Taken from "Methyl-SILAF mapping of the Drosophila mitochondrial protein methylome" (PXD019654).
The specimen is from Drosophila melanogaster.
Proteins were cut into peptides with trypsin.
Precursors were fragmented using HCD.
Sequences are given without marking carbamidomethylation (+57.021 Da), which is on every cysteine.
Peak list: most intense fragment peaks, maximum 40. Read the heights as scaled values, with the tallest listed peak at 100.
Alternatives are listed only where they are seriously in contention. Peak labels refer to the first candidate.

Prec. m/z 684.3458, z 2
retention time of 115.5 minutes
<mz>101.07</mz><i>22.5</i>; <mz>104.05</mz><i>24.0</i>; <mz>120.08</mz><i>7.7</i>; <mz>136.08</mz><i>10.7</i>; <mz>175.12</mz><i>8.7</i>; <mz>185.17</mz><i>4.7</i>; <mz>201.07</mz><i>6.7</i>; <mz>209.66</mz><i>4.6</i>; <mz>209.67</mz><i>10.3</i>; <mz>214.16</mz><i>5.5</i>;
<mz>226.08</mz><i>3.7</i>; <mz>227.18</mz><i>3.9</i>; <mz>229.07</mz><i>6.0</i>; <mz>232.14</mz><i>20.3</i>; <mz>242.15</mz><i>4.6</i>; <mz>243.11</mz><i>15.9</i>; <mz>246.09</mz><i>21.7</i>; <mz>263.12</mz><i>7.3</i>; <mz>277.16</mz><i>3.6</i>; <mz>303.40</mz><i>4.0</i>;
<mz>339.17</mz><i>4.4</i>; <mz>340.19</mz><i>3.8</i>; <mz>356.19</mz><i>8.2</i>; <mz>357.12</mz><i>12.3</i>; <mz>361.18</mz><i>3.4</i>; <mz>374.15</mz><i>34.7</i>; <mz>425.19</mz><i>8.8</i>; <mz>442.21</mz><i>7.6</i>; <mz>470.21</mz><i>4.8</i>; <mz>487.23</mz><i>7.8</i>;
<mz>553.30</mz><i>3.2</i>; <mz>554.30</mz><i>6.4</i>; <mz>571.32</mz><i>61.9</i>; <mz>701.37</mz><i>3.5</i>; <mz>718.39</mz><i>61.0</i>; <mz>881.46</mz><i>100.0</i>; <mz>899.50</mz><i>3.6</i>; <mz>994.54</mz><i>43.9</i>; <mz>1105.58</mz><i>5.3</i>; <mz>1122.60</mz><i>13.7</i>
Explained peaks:
- y1, 175.12
- y2, 232.14
- y3, 361.18
- y5, 571.32
- y6, 718.39
- y7, 881.46
- y8, 994.54
- y9, 1122.60
- b2, 246.09
- b3, 374.15
- b4, 487.23
- y5-17, 554.30
- y6-17, 701.37
- y9-17, 1105.58
- b2-17, 229.07
- b3-17, 357.12
- b4-17, 470.21
- int. QL-28, 214.16
- int. QL, 242.15
- int. NQ, 243.11
- int. LY, 277.16
- int. PLE, 340.19
- int. NQL, 356.19
- immonium Q, 101.07
- immonium M, 104.05
- immonium F, 120.08
- immonium Y, 136.08
Candidate: MNQLYFPLEGR (prob. 0.99)
Calculated monoisotopic mass: 1366.6704 Da
Bonds covered: 8 of 10
Taxon: Drosophila melanogaster
Neutral mass: 1366.677 Da
Order not shown by the fragments: M1-N2, P7-L8